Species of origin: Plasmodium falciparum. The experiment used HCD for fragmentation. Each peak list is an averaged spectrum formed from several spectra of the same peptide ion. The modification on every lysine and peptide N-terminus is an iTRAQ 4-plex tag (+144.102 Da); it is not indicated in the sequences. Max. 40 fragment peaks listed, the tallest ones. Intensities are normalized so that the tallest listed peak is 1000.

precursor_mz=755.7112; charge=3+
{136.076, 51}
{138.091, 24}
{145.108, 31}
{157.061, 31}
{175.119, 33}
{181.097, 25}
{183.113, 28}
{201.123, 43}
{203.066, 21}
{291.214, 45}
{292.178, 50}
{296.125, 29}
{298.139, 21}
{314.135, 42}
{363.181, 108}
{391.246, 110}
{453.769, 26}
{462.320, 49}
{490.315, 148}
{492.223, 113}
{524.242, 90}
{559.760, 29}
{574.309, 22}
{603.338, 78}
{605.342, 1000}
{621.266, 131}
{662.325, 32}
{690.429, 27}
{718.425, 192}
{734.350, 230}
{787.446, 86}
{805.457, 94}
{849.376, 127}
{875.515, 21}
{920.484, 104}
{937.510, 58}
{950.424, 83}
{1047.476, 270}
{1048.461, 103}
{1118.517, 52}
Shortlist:
  FVVDLSDQVAPTDIEEGMR (99%)
Calculated monoisotopic mass: 2264.1116 Da
Bond coverage: 16 of 18
Order taken from the database: Q8-V9, G17-M18
Identified fragments:
175.119: y1
363.181: y3
492.223: y4
621.266: y5
734.350: y6
849.376: y7
950.424: y8
1047.476: y9
524.242: y9 2+
1118.517: y10
559.760: y10 2+
292.178: b1
391.246: b2
490.315: b3
605.342: b4
718.425: b5
805.457: b6
920.484: b7
787.446: b6-H2O
462.320: a3
690.429: a5
183.113: LS-H2O internal
201.123: LS internal
203.066: SD internal
296.125: PTD-H2O internal
314.135: PTD internal
145.108: tag ion